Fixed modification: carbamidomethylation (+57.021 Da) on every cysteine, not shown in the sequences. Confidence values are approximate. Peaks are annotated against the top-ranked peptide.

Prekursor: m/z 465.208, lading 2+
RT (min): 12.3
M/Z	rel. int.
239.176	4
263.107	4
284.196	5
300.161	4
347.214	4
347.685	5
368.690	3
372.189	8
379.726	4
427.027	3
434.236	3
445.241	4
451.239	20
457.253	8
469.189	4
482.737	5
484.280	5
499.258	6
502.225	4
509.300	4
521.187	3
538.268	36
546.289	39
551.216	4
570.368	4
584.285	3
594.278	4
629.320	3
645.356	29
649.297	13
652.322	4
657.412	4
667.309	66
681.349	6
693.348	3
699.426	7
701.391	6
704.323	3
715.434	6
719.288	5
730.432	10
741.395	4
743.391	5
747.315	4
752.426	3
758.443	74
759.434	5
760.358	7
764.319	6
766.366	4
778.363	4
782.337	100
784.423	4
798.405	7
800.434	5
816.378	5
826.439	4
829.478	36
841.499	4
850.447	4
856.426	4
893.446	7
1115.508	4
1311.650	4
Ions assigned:
451.239: y3 +IM[Dioxidation]R
538.268: y4 +S
667.309: y5 +E
782.337: y6 +D
263.107: b2 +FD
649.297: y5-H2O
764.319: y6-H2O
Proposed peptides:
* FDESIM[Dioxidation]R (probable)
Modifications: dioxidation on M6 | Theoretical neutral mass: 928.3960 Da | Explained intensity: 37% | Precursor neutral mass: 928.401 Da

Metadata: The sample analysed here came from Phytophthora nicotianae. Experimental condition: material: zoospore flagella membrane fraction; time: zoospore stage; medium: V8 liquid medium, then 2% water agar for 7 days, zoospores released in water; extract: membrane-enriched (Mem-PER), SDS-PAGE gel band in-gel tryptic digest. The proteins had been digested by trypsin. Instrument for these spectra: timsTOF Pro.